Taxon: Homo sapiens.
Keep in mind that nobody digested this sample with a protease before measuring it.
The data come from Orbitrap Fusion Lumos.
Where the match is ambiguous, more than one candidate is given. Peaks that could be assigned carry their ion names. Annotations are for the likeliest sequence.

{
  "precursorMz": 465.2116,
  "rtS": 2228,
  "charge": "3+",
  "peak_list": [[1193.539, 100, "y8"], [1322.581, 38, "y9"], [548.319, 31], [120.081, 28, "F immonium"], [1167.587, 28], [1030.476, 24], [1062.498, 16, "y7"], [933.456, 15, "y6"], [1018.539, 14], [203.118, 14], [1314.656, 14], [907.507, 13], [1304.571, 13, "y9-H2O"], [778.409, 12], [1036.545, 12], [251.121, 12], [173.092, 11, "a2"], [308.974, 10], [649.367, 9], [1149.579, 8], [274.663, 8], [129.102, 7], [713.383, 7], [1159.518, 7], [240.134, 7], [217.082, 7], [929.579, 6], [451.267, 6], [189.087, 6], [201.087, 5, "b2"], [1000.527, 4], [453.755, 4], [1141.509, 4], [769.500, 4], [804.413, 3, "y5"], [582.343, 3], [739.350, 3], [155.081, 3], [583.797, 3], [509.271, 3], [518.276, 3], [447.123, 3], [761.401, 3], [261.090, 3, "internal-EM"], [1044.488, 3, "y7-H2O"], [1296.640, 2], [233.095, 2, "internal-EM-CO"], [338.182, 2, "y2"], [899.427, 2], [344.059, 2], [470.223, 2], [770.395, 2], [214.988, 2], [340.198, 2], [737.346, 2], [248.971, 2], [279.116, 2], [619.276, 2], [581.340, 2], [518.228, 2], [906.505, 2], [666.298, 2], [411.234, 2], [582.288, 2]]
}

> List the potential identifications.
1) AEMEERFYRY (secure)
Likely interfering peptide: SEMAVAHAL, charge 2, m/z 464.73; its peaks: b2 217.082, y3 340.198, y4 411.234, b5 518.228, y6 581.340